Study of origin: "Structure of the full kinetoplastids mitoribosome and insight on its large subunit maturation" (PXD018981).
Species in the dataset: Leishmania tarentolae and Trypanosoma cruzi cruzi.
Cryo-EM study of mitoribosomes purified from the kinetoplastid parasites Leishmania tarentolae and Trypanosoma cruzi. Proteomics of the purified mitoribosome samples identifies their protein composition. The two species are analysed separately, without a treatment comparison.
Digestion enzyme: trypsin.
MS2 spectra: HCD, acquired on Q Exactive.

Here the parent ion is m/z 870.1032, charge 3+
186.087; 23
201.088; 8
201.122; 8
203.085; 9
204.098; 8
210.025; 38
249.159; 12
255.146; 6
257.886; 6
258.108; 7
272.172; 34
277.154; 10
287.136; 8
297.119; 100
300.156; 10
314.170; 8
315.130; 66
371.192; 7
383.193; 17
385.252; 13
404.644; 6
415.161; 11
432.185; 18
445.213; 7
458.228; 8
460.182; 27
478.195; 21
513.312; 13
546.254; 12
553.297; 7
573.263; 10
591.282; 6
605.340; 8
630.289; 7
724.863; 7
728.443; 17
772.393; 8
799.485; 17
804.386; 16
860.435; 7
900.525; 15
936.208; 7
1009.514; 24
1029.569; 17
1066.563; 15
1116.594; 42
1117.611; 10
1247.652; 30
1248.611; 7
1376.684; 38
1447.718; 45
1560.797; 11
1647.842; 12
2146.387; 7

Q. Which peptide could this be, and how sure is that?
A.
* EGQYLGLEASLAEMSETASKQIPR | 0.99

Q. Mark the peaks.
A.
int(GQ)	186.087
int(EA)	201.088
int(SL)	201.122
int(YL-CO)	249.159
y2-NH3	255.146
y2	272.172
int(YL)	277.154
a3	287.136
b3-H2O	297.119
int(GLE)	300.156
int(LEA)	314.170
b3	315.130
int(GLEA)	371.192
y3	385.252
int(LAEM)	445.213
b4-H2O	460.182
b4	478.195
y4	513.312
b5-H2O	573.263
b5	591.282
b6-H2O	630.289
y6	728.443
y14-NH3++	772.393
y7	799.485
y8	900.525
y19++	1009.514
y9	1029.569
y10	1116.594
y11	1247.652
y12	1376.684
y13	1447.718
y14	1560.797
y15	1647.842

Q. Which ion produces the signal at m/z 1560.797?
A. It is y14 at m/z 1560.797: the last 14 residues (LAEMSETASKQIPR), charge 1+.